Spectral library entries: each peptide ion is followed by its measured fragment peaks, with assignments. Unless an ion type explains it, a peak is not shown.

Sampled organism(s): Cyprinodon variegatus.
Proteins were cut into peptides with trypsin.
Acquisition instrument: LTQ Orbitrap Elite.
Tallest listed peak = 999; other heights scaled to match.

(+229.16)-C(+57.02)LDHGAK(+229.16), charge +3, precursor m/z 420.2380
110.071	999	immonium H
230.170	381	whole tag
321.200	34	y4 2+
362.206	102	a1
369.183	44	b4-H2O 2+
376.276	355	y1
378.190	64	b4 2+
390.201	382	b1
406.699	33	b5 2+
447.313	235	y2
475.290	79	a2
503.284	118	b2
504.334	576	y3
618.312	725	b3
641.391	33	y4
Certainty: confident